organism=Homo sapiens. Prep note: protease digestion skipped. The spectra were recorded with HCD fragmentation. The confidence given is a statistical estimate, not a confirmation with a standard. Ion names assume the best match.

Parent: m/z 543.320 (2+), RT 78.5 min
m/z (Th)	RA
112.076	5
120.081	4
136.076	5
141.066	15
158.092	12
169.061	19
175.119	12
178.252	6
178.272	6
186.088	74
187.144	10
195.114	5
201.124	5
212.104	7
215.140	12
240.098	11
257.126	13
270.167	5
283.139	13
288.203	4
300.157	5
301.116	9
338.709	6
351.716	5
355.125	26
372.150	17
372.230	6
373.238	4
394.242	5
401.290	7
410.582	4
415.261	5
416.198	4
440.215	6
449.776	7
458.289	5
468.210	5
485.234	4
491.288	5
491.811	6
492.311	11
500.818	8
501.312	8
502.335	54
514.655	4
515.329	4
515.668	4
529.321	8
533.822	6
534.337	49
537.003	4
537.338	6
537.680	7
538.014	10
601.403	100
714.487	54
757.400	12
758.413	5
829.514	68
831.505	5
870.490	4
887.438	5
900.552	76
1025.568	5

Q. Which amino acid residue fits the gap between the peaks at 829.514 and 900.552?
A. The spacing of 71.038 matches alanine (A), whose residue mass is 71.037.

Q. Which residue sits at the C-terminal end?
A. Arginine, symbol R.

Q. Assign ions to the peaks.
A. 175.119 = y1 +R; 288.203 = y2 +L; 401.290 = y3 +L; 502.335 = y4 +T; 601.403 = y5 +V; 714.487 = y6 +I; 829.514 = y7 +D; 415.261 = y7++; 900.552 = y8 +A; 186.088 = b2 +AN; 257.126 = b3 +A; 372.150 = b4 +D; 485.234 = b5 +I; 169.061 = b2-NH3; 240.098 = b3-NH3; 355.125 = b4-NH3; 468.210 = b5-NH3; 158.092 = a2; 187.144 = int. TL-CO; 201.124 = int. VT; 215.140 = int. TL; 300.157 = int. ADI; 301.116 = int. NAD

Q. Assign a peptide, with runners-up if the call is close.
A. ANADIVTLLR, confident, 99%

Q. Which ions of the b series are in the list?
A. b2, b3, b4 and b5.